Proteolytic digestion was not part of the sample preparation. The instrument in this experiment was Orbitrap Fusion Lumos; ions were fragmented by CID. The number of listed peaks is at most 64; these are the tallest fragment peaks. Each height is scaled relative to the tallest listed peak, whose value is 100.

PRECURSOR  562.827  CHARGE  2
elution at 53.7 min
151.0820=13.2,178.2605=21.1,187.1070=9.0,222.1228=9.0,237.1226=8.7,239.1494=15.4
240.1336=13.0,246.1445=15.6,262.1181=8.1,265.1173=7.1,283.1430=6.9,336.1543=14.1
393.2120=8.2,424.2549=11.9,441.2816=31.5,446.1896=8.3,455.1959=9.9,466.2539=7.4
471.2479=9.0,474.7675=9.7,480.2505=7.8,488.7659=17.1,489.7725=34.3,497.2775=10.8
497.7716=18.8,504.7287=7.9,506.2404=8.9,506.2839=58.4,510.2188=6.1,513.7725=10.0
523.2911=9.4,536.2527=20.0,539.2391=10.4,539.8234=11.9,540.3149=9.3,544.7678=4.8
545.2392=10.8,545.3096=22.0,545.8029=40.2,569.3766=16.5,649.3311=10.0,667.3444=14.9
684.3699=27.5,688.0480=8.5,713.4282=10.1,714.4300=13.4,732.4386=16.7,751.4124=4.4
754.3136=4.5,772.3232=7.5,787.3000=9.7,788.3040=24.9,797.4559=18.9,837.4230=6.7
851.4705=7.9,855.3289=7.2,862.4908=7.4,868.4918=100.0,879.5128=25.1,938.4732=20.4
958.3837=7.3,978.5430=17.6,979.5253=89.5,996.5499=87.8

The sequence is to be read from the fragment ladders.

Precursor m/z 562.827, charge 2+, neutral mass 1123.639 Da.

y series, C-terminal residue first, counted from water plus a proton (19.018):
y2 246.1445: +227.1267 = tentatively A + R, or L/I + N, or Q + V, order unknown
y3 393.2120: +147.0675 = F
y5 684.3699: +291.1579 = tentatively K + Y, order unknown
y6 797.4559: +113.0860 = L/I
y7 868.4918: +71.0359 = A
y8 996.5499: +128.0581 = Q
Subtracting the last y ion from MH+: 128.10 = K

The b-ion series, read from the N-terminus, with a start of 1.007 (one proton):
b? 441.2816: +440.2743 = a gap, not read here
b? 569.3766: +128.0950 = K
b? 732.4386: +163.0620 = Y
b? 879.5128: +147.0742 = F
The whole peptide (MH+ - H2O) lies 227.12 above the last b ion, matching tentatively A + R, or L/I + N, or Q + V, order unknown

Reading, N- to C-terminus: KQALKYF[227.1267] (unresolved stretches are given as masses). Mass does not tell L from I, so L stands for either.

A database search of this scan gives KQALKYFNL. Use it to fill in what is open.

Gap 227.1267 -> NL (227.127)
Total: 1123.639 Da calculated, 1123.639 Da from the precursor.

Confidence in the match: high
Peak annotations:
y7 868.4918
y8-NH3 979.5253
y8 996.5499
b4 441.2816
y5 684.3699
b7 879.5128
y6 797.4559
b8-NH3++ 488.7659
b6 732.4386
b5 569.3766
y2 246.1445
b2-H2O 239.1494
y5-NH3 667.3444
b6-H2O 714.4300
b2-NH3 240.1336
b4-NH3 424.2549
b8++ 497.2775
y3 393.2120
internal FN 262.1181
y7-NH3 851.4705